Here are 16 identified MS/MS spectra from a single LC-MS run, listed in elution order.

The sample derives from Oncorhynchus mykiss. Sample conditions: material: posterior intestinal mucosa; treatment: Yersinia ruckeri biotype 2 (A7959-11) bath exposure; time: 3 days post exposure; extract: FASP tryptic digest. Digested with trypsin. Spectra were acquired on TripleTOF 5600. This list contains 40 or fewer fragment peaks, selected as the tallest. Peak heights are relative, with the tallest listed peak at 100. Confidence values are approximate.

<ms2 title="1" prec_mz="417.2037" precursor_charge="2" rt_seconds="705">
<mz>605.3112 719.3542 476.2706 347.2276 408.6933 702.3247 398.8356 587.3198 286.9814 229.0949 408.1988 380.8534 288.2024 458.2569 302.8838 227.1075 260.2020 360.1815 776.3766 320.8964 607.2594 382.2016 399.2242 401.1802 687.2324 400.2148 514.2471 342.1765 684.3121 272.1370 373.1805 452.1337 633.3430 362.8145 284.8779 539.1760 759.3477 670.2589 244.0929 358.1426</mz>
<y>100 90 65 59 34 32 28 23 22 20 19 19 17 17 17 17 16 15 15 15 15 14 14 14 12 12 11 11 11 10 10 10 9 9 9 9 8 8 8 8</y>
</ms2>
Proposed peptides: {"GGNEESLK": "99%"}
Explained intensity: 58%; Backbone bonds with an ion: 5 of 7
Ions assigned: y5 605.3112, y6 719.3542, y4 476.2706, y3 347.2276, precursor-NH3(2+) 408.6933, y6-NH3 702.3247, b3 229.0949, precursor-H2O(2+) 408.1988, y4-H2O 458.2569, y6(2+) 360.1815, y7 776.3766, y7-NH3 759.3477, b7-NH3 670.2589, int. NE 244.0929

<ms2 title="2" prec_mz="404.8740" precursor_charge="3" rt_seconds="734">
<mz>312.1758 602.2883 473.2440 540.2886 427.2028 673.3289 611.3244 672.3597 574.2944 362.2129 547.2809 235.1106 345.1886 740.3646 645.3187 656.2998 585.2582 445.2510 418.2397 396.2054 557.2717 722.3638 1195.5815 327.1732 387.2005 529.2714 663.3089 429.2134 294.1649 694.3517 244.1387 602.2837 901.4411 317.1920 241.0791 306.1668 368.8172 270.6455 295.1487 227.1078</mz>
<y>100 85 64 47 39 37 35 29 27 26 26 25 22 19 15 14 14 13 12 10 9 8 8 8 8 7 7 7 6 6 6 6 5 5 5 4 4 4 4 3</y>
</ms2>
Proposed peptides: {"RSTQEALDHR": "99%"}
Explained intensity: 73%; Backbone bonds with an ion: 7 of 9
Ions assigned: y2 312.1758, b5 602.2883, b4 473.2440, y4 540.2886, y3 427.2028, b6 673.3289, y5 611.3244, a5 574.2944, b3 345.1886, y6 740.3646, b6-NH3 656.2998, b5-NH3 585.2582, a4 445.2510, y6-H2O 722.3638, b3-H2O 327.1732, y2-H2O 294.1649, b2 244.1387, b8 901.4411, a3 317.1920, y5(2+) 306.1668, y4(2+) 270.6455, y2-NH3 295.1487

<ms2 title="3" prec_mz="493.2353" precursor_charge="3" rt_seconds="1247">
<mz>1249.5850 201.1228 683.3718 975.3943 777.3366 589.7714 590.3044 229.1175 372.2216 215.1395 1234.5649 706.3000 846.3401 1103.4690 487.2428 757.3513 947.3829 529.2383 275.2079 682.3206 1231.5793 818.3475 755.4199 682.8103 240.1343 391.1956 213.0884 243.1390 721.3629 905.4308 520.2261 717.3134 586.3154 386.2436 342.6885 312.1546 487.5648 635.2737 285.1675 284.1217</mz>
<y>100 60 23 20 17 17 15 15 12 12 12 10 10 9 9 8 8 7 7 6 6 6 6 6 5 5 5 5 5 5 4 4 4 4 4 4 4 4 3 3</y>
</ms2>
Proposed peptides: {"DLAGRDEMGEEKK": "90%"}
Explained intensity: 52%; Backbone bonds with an ion: 5 of 12
Ions assigned: y11 1249.5850, a2 201.1228, y10(2+) 589.7714, y5 590.3044, b2 229.1175, b7 757.3513, y2 275.2079, y11-H2O 1231.5793, y6 721.3629, y3-H2O 386.2436, precursor-NH3(3+) 487.5648, int. AGR 285.1675

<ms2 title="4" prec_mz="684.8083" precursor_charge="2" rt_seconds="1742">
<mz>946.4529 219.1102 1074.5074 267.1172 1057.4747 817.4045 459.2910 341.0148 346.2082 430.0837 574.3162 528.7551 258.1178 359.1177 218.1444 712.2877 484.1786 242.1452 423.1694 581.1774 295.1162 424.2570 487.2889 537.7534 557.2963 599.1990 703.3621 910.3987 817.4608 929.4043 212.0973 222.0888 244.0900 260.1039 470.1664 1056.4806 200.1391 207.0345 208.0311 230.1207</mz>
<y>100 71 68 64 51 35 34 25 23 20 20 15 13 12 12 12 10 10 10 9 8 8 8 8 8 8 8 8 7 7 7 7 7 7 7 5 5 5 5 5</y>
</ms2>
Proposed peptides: {"YMQENEDLQAK": "99%"}
Explained intensity: 64%; Backbone bonds with an ion: 7 of 10
Ions assigned: y8 946.4529, y9 1074.5074, a2 267.1172, y9-NH3 1057.4747, y7 817.4045, y4 459.2910, y3 346.2082, y5 574.3162, y9-H2O(2+) 528.7551, int. NED 359.1177, b3 423.1694, b2 295.1162, y9(2+) 537.7534, y5-NH3 557.2963, y6 703.3621, int. MQ 260.1039, y9-H2O 1056.4806, y2-H2O 200.1391

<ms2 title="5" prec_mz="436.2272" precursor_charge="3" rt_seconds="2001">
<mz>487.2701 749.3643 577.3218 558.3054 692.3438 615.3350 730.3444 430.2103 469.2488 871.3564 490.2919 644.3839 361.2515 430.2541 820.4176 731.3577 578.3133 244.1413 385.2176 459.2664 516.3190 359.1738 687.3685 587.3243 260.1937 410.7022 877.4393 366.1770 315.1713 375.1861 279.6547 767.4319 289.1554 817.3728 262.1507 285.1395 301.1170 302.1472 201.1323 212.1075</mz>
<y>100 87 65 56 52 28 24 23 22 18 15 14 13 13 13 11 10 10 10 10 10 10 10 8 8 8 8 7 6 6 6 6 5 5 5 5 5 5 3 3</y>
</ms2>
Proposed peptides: {"KGPFGAGDSETLK": "99%"}
Explained intensity: 81%; Backbone bonds with an ion: 8 of 12
Ions assigned: b5 487.2701, y7 749.3643, y5 577.3218, b6 558.3054, y6 692.3438, b7 615.3350, b8 730.3444, y9-H2O(2+) 430.2103, b5-H2O 469.2488, y4 490.2919, y3 361.2515, y8 820.4176, y7-H2O 731.3577, b5(2+) 244.1413, int. GPFG 359.1738, y2 260.1937, y8(2+) 410.7022, y9 877.4393, y7-H2O(2+) 366.1770, y7(2+) 375.1861, b6(2+) 279.6547, b9 817.3728, int. GAGD 301.1170

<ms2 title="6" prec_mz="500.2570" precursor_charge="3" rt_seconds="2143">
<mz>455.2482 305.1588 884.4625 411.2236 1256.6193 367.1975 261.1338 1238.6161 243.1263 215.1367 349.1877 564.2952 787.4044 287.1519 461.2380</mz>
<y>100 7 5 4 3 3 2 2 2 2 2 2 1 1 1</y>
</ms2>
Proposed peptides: {"EIEDKPGPTAWGAK": "90%"}
Explained intensity: 11%; Backbone bonds with an ion: 4 of 13
Ions assigned: y9 884.4625, y12 1256.6193, y12-H2O 1238.6161, a2 215.1367, y11(2+) 564.2952, y8 787.4044

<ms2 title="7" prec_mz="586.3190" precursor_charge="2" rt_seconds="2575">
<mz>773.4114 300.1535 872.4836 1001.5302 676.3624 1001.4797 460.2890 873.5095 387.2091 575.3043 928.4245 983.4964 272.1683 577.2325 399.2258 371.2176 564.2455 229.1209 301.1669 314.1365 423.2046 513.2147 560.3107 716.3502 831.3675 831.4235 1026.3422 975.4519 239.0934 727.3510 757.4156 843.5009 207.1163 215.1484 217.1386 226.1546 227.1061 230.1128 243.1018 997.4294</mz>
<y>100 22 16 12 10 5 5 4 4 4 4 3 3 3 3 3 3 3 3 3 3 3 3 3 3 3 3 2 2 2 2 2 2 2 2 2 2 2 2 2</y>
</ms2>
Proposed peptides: {"AVEVPTDITAR": "99%"}
Explained intensity: 72%; Backbone bonds with an ion: 6 of 10
Ions assigned: y7 773.4114, b3 300.1535, y8 872.4836, y9 1001.5302, y6 676.3624, y4 460.2890, y7(2+) 387.2091, y5 575.3043, y9-H2O 983.4964, b4 399.2258, int. PTD 314.1365

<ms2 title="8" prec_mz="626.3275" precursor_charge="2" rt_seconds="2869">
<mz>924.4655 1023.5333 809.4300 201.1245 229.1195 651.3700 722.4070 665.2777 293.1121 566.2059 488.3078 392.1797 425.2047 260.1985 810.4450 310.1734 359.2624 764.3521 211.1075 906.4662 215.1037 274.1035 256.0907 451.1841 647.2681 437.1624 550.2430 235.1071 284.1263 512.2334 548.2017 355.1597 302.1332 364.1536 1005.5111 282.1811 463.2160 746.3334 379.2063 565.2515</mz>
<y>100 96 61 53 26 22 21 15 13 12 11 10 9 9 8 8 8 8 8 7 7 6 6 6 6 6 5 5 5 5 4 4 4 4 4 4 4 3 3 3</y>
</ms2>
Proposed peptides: {"EVVDSAYEVIK": "99%"}
Explained intensity: 88%; Backbone bonds with an ion: 8 of 10
Ions assigned: y8 924.4655, y9 1023.5333, y7 809.4300, a2 201.1245, b2 229.1195, y5 651.3700, y6 722.4070, int. YE 293.1121, y4 488.3078, int. YEV 392.1797, b4-H2O 425.2047, y2 260.1985, b3-H2O 310.1734, y3 359.2624, b7 764.3521, b2-H2O 211.1075, y8-H2O 906.4662, int. VD 215.1037, int. DSA 274.1035, int. DSA-H2O 256.0907, int. SAYE 451.1841, int. DSAY 437.1624, int. AY 235.1071, b5-H2O 512.2334, int. VDS 302.1332, y9-H2O 1005.5111, int. AYEV 463.2160, b7-H2O 746.3334

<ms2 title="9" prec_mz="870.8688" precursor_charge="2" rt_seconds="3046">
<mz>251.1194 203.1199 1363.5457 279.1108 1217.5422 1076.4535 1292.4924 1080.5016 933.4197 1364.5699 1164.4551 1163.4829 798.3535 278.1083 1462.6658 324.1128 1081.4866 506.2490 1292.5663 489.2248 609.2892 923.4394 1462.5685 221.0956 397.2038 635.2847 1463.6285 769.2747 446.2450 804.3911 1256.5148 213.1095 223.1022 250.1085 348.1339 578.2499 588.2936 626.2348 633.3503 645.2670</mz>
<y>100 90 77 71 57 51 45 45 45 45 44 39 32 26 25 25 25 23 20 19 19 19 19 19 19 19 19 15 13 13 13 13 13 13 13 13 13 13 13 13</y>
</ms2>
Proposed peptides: {"FMVAESYDYEETEK": "99%"}
Explained intensity: 39%; Backbone bonds with an ion: 8 of 13
Ions assigned: a2 251.1194, y11 1363.5457, b2 279.1108, y8 1076.4535, y10 1292.4924, y9 1163.4829, y6 798.3535, y4 506.2490, y4-NH3 489.2248, y5 635.2847

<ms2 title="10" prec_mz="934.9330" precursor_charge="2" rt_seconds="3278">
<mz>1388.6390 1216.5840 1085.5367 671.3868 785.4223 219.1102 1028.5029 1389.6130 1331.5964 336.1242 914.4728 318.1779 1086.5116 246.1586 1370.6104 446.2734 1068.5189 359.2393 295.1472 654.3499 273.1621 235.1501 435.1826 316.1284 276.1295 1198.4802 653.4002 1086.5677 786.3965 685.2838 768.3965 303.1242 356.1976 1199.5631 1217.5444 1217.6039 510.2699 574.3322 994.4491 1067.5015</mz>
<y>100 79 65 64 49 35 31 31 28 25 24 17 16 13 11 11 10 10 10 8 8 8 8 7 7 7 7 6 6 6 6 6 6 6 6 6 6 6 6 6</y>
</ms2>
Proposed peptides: {"FAVYGDMGNENPQSLAR": "99%"}
Explained intensity: 76%; Backbone bonds with an ion: 14 of 16
Ions assigned: y13 1388.6390, y11 1216.5840, y10 1085.5367, y6 671.3868, y7 785.4223, b2 219.1102, y9 1028.5029, y12 1331.5964, y8 914.4728, b3 318.1779, y2 246.1586, y13-H2O 1370.6104, y4 446.2734, y10-NH3 1068.5189, y3 359.2393, y6-NH3 654.3499, b11 1198.4802, y7-NH3 768.3965, y11-NH3 1199.5631, y5 574.3322

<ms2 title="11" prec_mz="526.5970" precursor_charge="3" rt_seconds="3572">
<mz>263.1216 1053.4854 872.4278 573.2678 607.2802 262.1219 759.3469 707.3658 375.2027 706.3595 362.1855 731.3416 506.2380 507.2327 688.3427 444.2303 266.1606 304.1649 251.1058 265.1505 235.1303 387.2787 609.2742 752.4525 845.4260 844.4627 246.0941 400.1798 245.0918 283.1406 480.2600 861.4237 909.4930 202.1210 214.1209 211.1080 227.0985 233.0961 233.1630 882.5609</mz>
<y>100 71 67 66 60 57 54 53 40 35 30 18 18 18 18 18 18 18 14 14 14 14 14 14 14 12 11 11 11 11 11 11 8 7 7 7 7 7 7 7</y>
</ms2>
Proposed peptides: {"RTGEEWLVTMAER": "99%"}
Explained intensity: 40%; Backbone bonds with an ion: 8 of 12
Ions assigned: b7 872.4278, b5 573.2678, y5 607.2802, b6 759.3469, y3 375.2027, y6 706.3595, y4 506.2380, y6-H2O 688.3427, b4 444.2303, y2 304.1649

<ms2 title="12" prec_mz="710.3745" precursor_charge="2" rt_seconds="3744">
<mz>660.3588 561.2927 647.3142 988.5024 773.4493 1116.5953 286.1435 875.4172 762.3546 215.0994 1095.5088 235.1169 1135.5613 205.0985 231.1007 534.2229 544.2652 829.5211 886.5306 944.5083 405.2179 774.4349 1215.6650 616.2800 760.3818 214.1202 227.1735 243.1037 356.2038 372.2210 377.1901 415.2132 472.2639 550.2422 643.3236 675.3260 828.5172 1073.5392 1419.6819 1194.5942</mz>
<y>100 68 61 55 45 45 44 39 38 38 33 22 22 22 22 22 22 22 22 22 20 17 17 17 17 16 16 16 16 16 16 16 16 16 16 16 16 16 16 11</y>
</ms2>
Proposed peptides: {"GFVDDIIVPSTTR": "99%"}
Explained intensity: 42%; Backbone bonds with an ion: 6 of 12
Ions assigned: y6 660.3588, y5 561.2927, b6 647.3142, y7 773.4493, y10 1116.5953, b2 205.0985, b5 534.2229, y5-NH3 544.2652, y8 886.5306, y11 1215.6650, b7 760.3818, int. II 227.1735

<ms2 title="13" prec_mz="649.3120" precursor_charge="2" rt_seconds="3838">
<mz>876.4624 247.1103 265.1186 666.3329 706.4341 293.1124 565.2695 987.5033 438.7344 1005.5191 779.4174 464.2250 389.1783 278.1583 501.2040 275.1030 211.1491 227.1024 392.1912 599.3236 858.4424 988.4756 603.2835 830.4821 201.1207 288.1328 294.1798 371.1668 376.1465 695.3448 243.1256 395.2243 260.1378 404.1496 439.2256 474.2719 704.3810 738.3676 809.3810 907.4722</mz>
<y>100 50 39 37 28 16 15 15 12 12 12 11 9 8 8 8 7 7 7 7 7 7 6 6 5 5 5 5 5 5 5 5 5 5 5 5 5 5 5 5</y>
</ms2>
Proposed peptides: {"EYEPLTTWMK": "99%"}
Explained intensity: 66%; Backbone bonds with an ion: 7 of 9
Ions assigned: y7 876.4624, a2 265.1186, y5 666.3329, b2 293.1124, y4 565.2695, y8-H2O 987.5033, y7(2+) 438.7344, y8 1005.5191, y6 779.4174, y3 464.2250, int. TTW 389.1783, y2 278.1583, b4-H2O 501.2040, b2-H2O 275.1030, int. EP 227.1024, y7-H2O 858.4424, y8-NH3 988.4756, int. TW 288.1328, int. TW-CO 260.1378, b3-H2O 404.1496

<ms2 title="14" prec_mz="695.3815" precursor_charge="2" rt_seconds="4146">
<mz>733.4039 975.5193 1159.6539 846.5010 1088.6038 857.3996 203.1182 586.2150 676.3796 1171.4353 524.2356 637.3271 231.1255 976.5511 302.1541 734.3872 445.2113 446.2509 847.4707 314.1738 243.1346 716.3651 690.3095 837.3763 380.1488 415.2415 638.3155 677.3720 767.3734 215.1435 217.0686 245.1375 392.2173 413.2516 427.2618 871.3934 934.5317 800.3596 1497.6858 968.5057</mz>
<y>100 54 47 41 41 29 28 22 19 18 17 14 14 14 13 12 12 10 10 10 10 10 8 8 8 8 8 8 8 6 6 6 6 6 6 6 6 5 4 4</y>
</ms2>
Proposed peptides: {"VMALELGPYQIR": "90%"}
Explained intensity: 56%; Backbone bonds with an ion: 5 of 11
Ions assigned: y6 733.4039, y8 975.5193, y10 1159.6539, y9 1088.6038, a2 203.1182, y5 676.3796, y11-NH3(2+) 637.3271, b3 302.1541, int. MALE 445.2113, int. ALE 314.1738, int. LE 243.1346, y6-NH3 716.3651, b4 415.2415

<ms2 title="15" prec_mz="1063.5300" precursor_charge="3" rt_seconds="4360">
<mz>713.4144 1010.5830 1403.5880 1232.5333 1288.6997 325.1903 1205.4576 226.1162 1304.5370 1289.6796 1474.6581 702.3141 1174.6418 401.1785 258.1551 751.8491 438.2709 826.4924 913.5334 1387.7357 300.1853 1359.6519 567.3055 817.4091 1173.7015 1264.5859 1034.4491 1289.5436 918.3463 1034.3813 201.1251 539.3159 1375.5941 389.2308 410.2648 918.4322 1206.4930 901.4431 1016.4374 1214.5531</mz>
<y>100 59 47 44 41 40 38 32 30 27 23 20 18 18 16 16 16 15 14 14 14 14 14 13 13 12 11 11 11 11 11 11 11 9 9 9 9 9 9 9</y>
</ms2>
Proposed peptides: {"VVTGEGDRDSTDGNVIWVDYPSLPQVLEK": "90%"}
Explained intensity: 57%; Backbone bonds with an ion: 12 of 28
Ions assigned: y6 713.4144, y9 1010.5830, b14 1403.5880, b12 1232.5333, y11 1288.6997, int. PQ 226.1162, b14(2+) 702.3141, int. WVD 401.1785, b15(2+) 751.8491, int. LPQV 438.2709, y7 826.4924, y8 913.5334, y12 1387.7357, b3 300.1853, b13 1289.5436, a14 1375.5941, y3 389.2308

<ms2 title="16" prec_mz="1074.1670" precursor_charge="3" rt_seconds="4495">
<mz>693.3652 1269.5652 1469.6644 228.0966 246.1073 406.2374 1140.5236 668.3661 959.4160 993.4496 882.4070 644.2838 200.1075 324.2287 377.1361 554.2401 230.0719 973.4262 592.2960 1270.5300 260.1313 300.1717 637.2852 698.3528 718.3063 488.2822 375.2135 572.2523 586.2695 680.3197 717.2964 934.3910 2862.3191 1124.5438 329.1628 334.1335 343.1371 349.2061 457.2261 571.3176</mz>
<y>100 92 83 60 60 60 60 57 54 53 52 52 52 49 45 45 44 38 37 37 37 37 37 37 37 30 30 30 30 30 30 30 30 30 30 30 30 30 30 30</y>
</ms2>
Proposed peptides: {"SGTIFDNFLIGDDVKEAEEFGNETWGTTK": "90%"}
Explained intensity: 41%; Backbone bonds with an ion: 10 of 28
Ions assigned: y6 693.3652, y11 1269.5652, y13 1469.6644, b3-H2O 228.0966, b3 246.1073, y4 406.2374, y10 1140.5236, y9 993.4496, b8 882.4070, b7-NH3 718.3063, y25 2862.3191, y3 349.2061